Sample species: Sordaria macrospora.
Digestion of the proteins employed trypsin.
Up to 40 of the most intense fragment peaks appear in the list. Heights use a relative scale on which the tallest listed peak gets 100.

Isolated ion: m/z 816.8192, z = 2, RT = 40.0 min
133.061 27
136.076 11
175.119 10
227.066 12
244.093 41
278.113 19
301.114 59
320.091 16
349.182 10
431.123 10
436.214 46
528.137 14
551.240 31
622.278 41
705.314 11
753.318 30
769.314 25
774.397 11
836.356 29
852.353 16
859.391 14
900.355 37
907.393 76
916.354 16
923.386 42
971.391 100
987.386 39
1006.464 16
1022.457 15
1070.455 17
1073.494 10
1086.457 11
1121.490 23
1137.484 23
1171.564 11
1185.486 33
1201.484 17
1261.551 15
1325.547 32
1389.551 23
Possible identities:
1. DQGM(ox)DVAMM(ox)ADSSSR (toss-up, 50%)
2. DQGM(ox)DVAM(ox)MADSSSR (toss-up, 45%)
Positional isomers that this scan does not fully resolve.
Protein: V-type proton ATPase catalytic subunit A (SMACR_07533, A0A8S8ZUJ3) | Location: 558-572 | Species: Sordaria macrospora
Fragment assignments, taking the likeliest candidate:
175.12	y1
227.07	b2-NH3
244.09	b2
301.11	b3
320.09	int. GM(ox)D
349.18	y3
431.12	b4-NH3
436.21	y4
551.24	y5
622.28	y6
705.31	y7-CH4SO
769.31	y7
836.36	y8-CH4SO
900.36	y8
907.39	y9-CH4SO
971.39	y9
1006.46	y10-CH4SO
1070.46	y10
1121.49	y11-CH4SO
1185.49	y11
1325.55	y13-CH4SO
1389.55	y13